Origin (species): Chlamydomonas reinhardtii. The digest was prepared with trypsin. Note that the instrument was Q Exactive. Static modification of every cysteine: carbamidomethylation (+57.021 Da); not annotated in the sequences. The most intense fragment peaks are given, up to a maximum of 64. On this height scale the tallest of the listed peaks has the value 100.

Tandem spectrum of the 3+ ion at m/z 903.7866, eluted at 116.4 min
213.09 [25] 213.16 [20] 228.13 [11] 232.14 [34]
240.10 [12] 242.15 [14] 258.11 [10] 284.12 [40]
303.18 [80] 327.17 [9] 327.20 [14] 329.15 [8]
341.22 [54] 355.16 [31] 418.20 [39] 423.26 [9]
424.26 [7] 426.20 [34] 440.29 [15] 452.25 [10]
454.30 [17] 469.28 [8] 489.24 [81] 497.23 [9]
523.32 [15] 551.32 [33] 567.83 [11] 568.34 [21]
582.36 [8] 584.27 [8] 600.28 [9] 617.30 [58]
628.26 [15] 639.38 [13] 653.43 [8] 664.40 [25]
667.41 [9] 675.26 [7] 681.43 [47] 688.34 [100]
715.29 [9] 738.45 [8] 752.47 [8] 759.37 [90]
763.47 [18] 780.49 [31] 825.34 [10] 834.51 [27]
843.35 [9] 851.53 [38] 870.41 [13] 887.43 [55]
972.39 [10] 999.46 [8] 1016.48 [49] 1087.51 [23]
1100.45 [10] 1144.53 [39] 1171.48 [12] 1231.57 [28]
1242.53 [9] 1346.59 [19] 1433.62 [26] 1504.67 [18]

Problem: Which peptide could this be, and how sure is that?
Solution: VLQLNLVAPDAAASDSGAEQAAQADAGR
Conf.: confident, 99%

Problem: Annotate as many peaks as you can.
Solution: 213.09 (int. PD), 213.16 (b2+), 228.13 (int. LN), 232.14 (y2+), 240.10 (int. EQ-H2O), 242.15 (int. LQ), 258.11 (int. EQ), 284.12 (int. APD), 303.18 (y3+), 327.20 (int. NLV), 329.15 (int. AEQ), 341.22 (b3+), 355.16 (int. APDA), 418.20 (y4+), 426.20 (int. PDAAA), 440.29 (int. LNLV), 454.30 (b4+), 469.28 (int. LQLN), 489.24 (y5+), 551.32 (b5-NH3+), 568.34 (b5+), 617.30 (y6+), 664.40 (b6-NH3+), 681.43 (b6+), 688.34 (y7+), 759.37 (y8+), 763.47 (b7-NH3+), 780.49 (b7+), 834.51 (b8-NH3+), 851.53 (b8+), 870.41 (y9-NH3+), 887.43 (y9+), 1016.48 (y10+), 1087.51 (y11+), 1144.53 (y12+), 1231.57 (y13+), 1346.59 (y14+), 1433.62 (y15+), 1504.67 (y16+)

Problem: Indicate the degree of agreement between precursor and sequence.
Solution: m/z calculated: 903.7861. Resulting error: +0.5 ppm.

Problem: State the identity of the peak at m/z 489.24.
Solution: m/z 489.24 is y5+: the last 5 residues (ADAGR), charge 1+.

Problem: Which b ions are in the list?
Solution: b2, b3, b4, b5, b6, b7 and b8.

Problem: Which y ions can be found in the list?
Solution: y2, y3, y4, y5, y6, y7, y8, y9, y10, y11, y12, y13, y14, y15 and y16.